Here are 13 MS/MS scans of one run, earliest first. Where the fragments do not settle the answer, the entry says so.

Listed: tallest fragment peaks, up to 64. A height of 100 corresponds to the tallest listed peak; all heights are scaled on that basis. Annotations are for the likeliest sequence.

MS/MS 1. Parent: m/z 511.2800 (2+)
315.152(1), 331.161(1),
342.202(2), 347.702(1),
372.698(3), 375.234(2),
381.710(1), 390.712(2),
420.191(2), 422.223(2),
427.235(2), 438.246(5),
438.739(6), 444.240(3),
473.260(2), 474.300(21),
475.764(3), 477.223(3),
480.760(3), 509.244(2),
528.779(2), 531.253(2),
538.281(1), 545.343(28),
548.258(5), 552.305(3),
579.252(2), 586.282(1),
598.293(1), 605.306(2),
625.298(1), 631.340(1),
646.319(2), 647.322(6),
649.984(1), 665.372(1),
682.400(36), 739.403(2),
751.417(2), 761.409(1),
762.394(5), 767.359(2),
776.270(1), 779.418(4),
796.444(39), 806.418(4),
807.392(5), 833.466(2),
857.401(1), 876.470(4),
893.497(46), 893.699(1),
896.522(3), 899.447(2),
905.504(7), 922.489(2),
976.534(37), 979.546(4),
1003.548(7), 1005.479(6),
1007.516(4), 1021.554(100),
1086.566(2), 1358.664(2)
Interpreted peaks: y3+ 375.23; y4+ 474.30; y5+ 545.34; y6+ 682.40; y7+ 796.44; y8+ 893.50; b4+ 477.22; b5+ 548.26; b6+ 647.32; y6-NH3+ 665.37; y7-NH3+ 779.42; y8-NH3+ 876.47; y8-H2O++ 438.25; y8-NH3++ 438.74; precursor+ 1021.55
Candidate sequences:
  [Carbamidomethyl]-APNHAVVTR [0.60]

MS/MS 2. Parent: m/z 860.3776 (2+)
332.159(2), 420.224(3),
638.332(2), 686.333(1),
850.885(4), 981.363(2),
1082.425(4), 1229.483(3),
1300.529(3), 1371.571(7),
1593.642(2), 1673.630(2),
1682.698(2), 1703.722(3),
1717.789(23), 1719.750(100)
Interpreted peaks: y8+ 981.36; y9+ 1082.43; y10+ 1229.48; y11+ 1300.53; y12+ 1371.57; b3+ 420.22; b5+ 638.33; b2-NH3+ 332.16; precursor+ 1719.75
Candidate sequences:
  [Carbamidomethyl]-YKAAFTEC[Carbamidomethyl]C[Carbamidomethyl]QAADK [0.30]
  YK[Carbamidomethyl]AAFTEC[Carbamidomethyl]C[Carbamidomethyl]QAADK [0.05]
Same sequence; the site is what is uncertain.

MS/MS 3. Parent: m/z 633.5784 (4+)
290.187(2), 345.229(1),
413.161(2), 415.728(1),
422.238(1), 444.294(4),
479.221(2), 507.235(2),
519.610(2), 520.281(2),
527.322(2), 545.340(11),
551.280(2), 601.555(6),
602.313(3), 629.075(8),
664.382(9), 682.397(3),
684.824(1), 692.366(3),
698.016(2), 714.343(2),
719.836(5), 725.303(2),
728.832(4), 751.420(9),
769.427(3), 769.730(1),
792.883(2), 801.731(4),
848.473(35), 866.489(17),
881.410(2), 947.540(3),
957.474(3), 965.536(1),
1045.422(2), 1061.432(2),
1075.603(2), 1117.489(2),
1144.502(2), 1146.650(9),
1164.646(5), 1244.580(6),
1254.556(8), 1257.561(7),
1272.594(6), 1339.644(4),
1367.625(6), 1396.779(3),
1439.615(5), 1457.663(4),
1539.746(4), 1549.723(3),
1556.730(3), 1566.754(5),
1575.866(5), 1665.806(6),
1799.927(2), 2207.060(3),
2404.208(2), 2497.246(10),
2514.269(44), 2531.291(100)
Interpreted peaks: y3+ 345.23; y4+ 444.29; y5+ 545.34; y6+ 682.40; y7+ 769.43; y8+ 866.49; y9+ 965.54; y11+ 1164.65; y19+ 2207.06; y21+++ 801.73; b4+ 422.24; b5+ 551.28; b6+ 714.34; b8+ 957.47; b9+ 1117.49; b10+ 1254.56; b11+ 1367.63; b12++ 719.84; b13+ 1566.75; b14+ 1665.81; y5-H2O+ 527.32; y6-H2O+ 664.38; y7-H2O+ 751.42; y8-H2O+ 848.47; y9-H2O+ 947.54; y10-H2O+ 1075.60; y11-H2O+ 1146.65; y13-H2O+ 1396.78; y16-H2O+ 1799.93; b13-NH3+ 1549.72; a11+ 1339.64; precursor-H2O++++ 629.08
Candidate sequences:
  KPVD[Dehydrated]EYKDC[Carbamidomethyl]HLAQVPSHTVVAR [0.60]
  KPVDE[Dehydrated]YKDC[Carbamidomethyl]HLAQVPSHTVVAR [0.15]
  KPVDEYKD[Dehydrated]C[Carbamidomethyl]HLAQVPSHTVVAR [0.05]
Same sequence; the site is what is uncertain.

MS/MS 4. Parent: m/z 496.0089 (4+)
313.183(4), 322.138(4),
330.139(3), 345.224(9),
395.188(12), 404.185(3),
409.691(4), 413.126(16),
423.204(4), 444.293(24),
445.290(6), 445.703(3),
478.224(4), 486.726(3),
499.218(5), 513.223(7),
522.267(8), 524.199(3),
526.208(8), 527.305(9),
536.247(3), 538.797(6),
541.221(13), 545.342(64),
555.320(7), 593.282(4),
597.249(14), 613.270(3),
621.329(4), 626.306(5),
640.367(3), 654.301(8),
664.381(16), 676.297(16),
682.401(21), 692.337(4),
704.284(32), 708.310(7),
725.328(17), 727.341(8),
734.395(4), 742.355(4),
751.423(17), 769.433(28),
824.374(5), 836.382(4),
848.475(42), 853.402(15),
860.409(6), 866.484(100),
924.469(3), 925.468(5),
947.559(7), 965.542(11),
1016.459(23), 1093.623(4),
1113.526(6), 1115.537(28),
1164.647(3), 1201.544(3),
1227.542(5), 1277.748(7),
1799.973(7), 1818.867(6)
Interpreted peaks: y3+ 345.22; y4+ 444.29; y5+ 545.34; y6+ 682.40; y7+ 769.43; y8+ 866.48; y9+ 965.54; y10+ 1093.62; y11+ 1164.65; y12+ 1277.75; b5+ 704.28; b8+ 1016.46; b9+ 1115.54; y6-H2O+ 664.38; y7-H2O+ 751.42; y8-H2O+ 848.48; y9-H2O+ 947.56; y10-NH3++ 538.80; internal DC[Carbamidomethyl]H 413.13; internal PSHTV 522.27; internal DC[Carbamidomethyl]HL 526.21; internal KDC[Carbamidomethyl]H 541.22
Candidate sequences:
  YKDC[Carbamidomethyl]HLAQVPSHTVVAR [0.99]
PTMs: carbamidomethylation on C4; Monoisotopic mass: 1980.0000 Da; Precursor mass error: +3.3 ppm

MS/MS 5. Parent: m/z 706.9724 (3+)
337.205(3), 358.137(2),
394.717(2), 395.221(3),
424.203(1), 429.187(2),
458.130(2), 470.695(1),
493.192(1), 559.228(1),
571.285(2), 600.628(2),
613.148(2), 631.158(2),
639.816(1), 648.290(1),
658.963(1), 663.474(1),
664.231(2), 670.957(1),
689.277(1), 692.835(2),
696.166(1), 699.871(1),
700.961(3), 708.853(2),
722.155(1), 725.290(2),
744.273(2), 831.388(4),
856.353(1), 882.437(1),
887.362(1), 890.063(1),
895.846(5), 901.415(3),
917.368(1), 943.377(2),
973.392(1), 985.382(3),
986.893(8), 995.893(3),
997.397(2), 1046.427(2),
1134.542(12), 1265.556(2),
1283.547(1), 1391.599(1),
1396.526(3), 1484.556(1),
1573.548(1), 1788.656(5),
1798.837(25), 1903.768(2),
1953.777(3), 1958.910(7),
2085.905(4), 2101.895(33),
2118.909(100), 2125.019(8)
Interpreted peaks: y6++ 337.21; y7++ 394.72; y10+ 1134.54; y15++ 831.39; y16+ 1798.84; b3+ 458.13; b7+ 856.35; b8+ 985.38; b8++ 493.19; b15+ 1788.66; b17++ 986.89; precursor-H2O+++ 700.96; precursor+ 2118.91
Candidate sequences:
  C[Carbamidomethyl]C[Carbamidomethyl]HGDLLEC[Carbamidomethyl]ADDRADLAK [0.90]
PTMs: carbamidomethylation on C1, carbamidomethylation on C2 and carbamidomethylation on C9; Monoisotopic mass: 2117.8929 Da; Precursor mass error: +1.2 ppm

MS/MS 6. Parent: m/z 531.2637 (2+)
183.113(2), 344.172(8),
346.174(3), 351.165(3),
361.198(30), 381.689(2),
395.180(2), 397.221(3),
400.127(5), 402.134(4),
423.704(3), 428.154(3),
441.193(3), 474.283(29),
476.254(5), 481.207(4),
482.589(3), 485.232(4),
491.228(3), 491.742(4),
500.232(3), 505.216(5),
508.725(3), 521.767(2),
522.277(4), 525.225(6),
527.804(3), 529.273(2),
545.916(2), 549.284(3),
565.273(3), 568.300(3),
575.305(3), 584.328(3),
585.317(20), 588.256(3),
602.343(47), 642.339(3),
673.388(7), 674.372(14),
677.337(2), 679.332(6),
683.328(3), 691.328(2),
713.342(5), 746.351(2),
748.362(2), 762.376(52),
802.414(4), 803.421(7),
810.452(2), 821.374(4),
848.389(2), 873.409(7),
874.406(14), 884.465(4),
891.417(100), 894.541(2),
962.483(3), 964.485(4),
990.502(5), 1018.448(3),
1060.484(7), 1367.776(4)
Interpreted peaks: y2+ 361.20; y3+ 474.28; y4+ 602.34; y5+ 762.38; y5++ 381.69; y6+ 891.42; b5+ 588.26; y2-NH3+ 344.17; y4-H2O+ 584.33; y4-NH3+ 585.32; y6-H2O+ 873.41; b6-H2O+ 683.33
Candidate sequences:
  GIEC[Carbamidomethyl]QLWR [0.99]
PTMs: carbamidomethylation on C4; Monoisotopic mass: 1060.5124 Da; Precursor mass error: +0.4 ppm

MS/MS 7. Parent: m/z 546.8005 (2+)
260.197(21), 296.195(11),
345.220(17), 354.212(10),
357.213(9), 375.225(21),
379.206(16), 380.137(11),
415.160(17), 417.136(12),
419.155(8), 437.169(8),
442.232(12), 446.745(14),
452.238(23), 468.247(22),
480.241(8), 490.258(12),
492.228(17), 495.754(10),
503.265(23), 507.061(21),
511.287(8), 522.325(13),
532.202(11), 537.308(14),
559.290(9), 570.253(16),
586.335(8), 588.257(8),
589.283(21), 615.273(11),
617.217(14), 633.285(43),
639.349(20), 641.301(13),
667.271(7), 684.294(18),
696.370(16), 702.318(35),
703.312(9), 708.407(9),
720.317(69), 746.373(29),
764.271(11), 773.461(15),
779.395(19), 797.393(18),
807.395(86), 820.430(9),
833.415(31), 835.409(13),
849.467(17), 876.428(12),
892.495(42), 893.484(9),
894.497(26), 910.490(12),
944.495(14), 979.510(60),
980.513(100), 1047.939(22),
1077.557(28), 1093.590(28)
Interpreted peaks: no assignments
Candidate sequences: no peptide assigned

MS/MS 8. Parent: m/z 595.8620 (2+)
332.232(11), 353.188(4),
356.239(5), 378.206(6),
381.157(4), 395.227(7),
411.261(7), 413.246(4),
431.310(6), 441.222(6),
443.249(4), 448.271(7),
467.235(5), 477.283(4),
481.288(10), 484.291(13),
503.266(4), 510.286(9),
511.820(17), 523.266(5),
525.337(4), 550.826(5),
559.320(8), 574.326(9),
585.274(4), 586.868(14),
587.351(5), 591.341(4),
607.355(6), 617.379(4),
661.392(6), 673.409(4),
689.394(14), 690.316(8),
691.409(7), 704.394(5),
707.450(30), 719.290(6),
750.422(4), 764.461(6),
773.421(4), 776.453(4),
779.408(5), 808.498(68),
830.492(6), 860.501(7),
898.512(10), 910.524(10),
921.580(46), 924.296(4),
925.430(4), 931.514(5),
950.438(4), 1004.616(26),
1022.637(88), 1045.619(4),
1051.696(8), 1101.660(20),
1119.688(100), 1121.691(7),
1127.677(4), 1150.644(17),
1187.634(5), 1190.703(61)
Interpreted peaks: y3+ 332.23; y6+ 707.45; y7+ 808.50; y8+ 921.58; y9+ 1022.64; y9++ 511.82; y10+ 1119.69; y9-H2O+ 1004.62; b9-H2O+ 898.51; precursor-NH3++ 587.35; internal TLY 378.21; internal PTLT 413.25; internal PTLTLY 689.39
Candidate sequences:
  APTLTLYVGKK [0.99]
PTMs: none; Monoisotopic mass: 1189.7071 Da; Precursor mass error: +2.0 ppm

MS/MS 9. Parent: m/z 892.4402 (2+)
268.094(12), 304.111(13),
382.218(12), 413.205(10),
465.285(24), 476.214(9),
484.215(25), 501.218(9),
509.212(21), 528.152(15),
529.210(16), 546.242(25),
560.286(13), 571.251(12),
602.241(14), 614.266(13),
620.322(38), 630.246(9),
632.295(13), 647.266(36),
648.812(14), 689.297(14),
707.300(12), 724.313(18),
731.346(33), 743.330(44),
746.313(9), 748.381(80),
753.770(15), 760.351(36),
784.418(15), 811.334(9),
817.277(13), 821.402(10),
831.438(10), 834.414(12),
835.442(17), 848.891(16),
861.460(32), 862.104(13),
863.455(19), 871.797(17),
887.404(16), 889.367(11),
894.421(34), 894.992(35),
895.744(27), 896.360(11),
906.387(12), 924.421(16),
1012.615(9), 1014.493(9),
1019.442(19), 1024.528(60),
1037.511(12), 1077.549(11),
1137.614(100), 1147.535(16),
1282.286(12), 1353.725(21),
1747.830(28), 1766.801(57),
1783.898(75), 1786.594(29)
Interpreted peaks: y5+ 620.32; y6+ 748.38; y7+ 861.46; y8+ 1024.53; y9+ 1137.61; b6+ 647.27; b7+ 760.35; b6-NH3+ 630.25; b7-NH3+ 743.33; b8-NH3+ 906.39; b10-NH3+ 1147.54
Candidate sequences:
  DN[Deamidated]SKNSLYLQMNSLR [0.55]
  DNSKN[Deamidated]SLYLQMNSLR [0.10]
Same sequence; the site is what is uncertain.

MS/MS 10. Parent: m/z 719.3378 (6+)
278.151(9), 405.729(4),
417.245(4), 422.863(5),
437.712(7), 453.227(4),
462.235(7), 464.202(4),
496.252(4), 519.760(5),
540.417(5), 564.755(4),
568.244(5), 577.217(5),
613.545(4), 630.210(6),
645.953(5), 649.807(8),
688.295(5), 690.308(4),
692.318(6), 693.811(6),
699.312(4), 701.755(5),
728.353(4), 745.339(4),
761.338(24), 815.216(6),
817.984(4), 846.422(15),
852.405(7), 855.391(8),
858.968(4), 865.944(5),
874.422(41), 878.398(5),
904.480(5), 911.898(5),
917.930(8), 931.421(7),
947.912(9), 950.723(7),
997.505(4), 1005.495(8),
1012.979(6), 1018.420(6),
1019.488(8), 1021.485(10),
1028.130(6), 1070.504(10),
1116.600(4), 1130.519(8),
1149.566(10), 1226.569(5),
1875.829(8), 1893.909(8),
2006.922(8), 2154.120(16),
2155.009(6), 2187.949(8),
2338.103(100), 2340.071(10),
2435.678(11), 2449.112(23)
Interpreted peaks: y7++ 453.23; b3+ 464.20; b5+ 690.31; b6+ 761.34; b7+ 874.42; b7++ 437.71; b8+ 1021.49; b9+ 1149.57; a7+ 846.42
Candidate sequences:
  FRC[Carbamidomethyl]PEALFQPSFLGMESC[Carbamidomethyl]GIHETTFNSIM[Oxidation]KC[Carbamidomethyl]DVDIR selected as M+2 [0.25]
  FRC[Carbamidomethyl]PEALFQPSFLGM[Oxidation]ESC[Carbamidomethyl]GIHETTFNSIMKC[Carbamidomethyl]DVDIR selected as M+2 [0.20]
  FRC[Carbamidomethyl]PEALFQP[Oxidation]SFLGMESC[Carbamidomethyl]GIHETTFNSIMKC[Carbamidomethyl]DVDIR selected as M+2 [0.10]
Same sequence; the site is what is uncertain.

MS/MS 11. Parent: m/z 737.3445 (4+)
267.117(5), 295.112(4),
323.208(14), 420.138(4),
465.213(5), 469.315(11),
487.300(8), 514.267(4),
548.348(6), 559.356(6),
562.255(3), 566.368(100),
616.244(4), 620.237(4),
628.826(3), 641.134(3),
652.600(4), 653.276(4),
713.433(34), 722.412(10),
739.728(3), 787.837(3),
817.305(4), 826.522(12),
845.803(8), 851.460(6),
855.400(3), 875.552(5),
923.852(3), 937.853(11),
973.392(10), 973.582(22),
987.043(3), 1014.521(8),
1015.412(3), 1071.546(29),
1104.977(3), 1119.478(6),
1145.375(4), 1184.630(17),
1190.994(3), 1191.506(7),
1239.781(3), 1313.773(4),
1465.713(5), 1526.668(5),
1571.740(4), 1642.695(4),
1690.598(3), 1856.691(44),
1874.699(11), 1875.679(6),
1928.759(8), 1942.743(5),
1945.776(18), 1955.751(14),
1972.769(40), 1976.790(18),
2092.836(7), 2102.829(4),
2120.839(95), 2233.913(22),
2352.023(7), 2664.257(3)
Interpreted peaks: y4+ 469.32; y5+ 566.37; y6+ 713.43; y7+ 826.52; y8+ 973.58; y8++ 487.30; y12+ 1313.77; b3+ 420.14; b15+ 1690.60; b17+ 1874.70; b19+ 2120.84; b20+ 2233.91; b17-H2O+ 1856.69; b18-H2O+ 1955.75; b19-H2O+ 2102.83; a19+ 2092.84; internal PPK 323.21
Candidate sequences:
  C[Carbamidomethyl]C[Carbamidomethyl]VEC[Carbamidomethyl]PPC[Carbamidomethyl]PAPPVAGPSVFLFPPKPK and a calcium ion in place of two protons (+37.947 Da), position not fixed by the fragments [0.40]

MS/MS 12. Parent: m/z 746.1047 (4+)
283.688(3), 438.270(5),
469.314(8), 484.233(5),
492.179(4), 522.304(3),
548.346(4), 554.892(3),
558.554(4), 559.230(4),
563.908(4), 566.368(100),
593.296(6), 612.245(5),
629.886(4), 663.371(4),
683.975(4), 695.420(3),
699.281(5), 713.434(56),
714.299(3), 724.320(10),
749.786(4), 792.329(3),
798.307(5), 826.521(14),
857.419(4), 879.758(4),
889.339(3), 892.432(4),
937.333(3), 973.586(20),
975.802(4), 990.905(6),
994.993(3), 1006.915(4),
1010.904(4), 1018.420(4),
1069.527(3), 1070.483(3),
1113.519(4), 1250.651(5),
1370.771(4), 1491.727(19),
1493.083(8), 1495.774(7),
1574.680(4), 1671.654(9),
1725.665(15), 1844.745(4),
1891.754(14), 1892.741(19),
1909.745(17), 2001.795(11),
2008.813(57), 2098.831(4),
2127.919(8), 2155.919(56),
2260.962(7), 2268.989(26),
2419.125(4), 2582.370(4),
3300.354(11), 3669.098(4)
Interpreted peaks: y4+ 469.31; y5+ 566.37; y5++ 283.69; y6+ 713.43; y7+ 826.52; y8+ 973.59; y13+ 1370.77; b16+ 1725.67; b18+ 1909.75; b19+ 2008.81; b20+ 2155.92; b21+ 2268.99; b18-H2O+ 1891.75
Candidate sequences:
  YGPPC[Carbamidomethyl]PSC[Carbamidomethyl]PAPEFLGGPSVFLFPPKPK plus a calcium ion in place of two protons (+37.947 Da), site not determined [0.40]

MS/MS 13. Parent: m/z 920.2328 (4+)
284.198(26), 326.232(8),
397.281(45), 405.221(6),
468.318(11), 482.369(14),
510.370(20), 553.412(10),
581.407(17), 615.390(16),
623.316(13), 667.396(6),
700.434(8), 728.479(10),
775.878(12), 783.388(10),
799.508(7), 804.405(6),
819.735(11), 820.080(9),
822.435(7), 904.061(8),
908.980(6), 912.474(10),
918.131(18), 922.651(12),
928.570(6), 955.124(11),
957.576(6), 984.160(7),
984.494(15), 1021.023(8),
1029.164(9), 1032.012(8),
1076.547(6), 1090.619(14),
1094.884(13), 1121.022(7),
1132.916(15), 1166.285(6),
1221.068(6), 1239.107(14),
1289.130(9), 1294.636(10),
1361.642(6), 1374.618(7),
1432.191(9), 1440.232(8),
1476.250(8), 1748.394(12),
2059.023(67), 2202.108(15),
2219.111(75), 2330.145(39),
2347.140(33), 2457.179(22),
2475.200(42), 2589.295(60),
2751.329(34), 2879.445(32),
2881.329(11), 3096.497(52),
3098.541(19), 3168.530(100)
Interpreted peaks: y17+ 2059.02; y18+ 2219.11; y19+ 2347.14; y20+ 2475.20; y21++ 1294.64; y22+ 2751.33; y23+ 2879.45; y23++ 1440.23; y24+++ 984.16; y26+ 3168.53; b3+ 284.20; b4+ 397.28; b5+ 510.37; b6+ 581.41; b7+ 728.48; b8+ 799.51; b10+ 1090.62; y17-H2O++ 1021.02; y19-NH3+ 2330.15; y20-H2O+ 2457.18; a5+ 482.37; a6+ 553.41; y24+++ M+1 984.49
Candidate sequences:
  ALVLIAFAQYLQQC[Carbamidomethyl]PFEDH[Carbamidomethyl]VKLVNEVTEFAK [0.10]
  ALVLIAFAQYLQQC[Carbamidomethyl]PFEDHVK[Carbamidomethyl]LVNEVTEFAK [0.05]
  ALVLIAFAQYLQQC[Carbamidomethyl]PFEDHVKLVNE[Carbamidomethyl]VTEFAK [0.05]
  ALVLIAFAQYLQQC[Carbamidomethyl]PFEDHVKLVNEVTE[Carbamidomethyl]FAK [0.05]
Same sequence; the site is what is uncertain.

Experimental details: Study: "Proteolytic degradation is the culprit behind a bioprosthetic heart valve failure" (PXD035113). This sample is of Homo sapiens origin. Peptides were produced with trypsin as the protease. Instrument | maXis.